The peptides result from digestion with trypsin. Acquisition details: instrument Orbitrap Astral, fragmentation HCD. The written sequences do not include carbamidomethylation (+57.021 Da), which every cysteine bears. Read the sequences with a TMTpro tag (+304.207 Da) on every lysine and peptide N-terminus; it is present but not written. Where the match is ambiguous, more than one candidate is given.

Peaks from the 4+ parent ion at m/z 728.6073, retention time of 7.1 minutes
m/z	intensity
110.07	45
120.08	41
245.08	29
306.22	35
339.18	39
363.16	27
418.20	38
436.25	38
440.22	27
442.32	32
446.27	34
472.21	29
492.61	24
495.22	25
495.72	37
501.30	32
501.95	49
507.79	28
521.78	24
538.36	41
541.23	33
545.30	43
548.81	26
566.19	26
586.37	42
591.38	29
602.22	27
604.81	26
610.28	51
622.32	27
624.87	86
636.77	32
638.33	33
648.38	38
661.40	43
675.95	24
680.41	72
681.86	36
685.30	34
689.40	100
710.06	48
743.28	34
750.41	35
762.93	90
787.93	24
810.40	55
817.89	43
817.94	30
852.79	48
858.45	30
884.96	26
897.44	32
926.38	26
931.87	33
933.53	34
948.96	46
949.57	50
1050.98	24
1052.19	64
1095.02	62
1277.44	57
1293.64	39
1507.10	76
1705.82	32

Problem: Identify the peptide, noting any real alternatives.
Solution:
#1 MADTSSMDEDFESDYKK [99%]

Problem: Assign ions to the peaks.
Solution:
442.32 → y2++
624.87 → y5++
689.40 → y6++
762.93 → y7++
884.96 → y9++
1095.02 → y13++
436.25 → b1
622.32 → b3
810.40 → b5
897.44 → b6
120.08 → Imm-F

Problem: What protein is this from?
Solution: Ubiquitin carboxyl-terminal hydrolase 32 (USP32, Q8NFA0), residues 1583 to 1599.

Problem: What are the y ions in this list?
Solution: y2, y5, y6, y7, y9 and y13.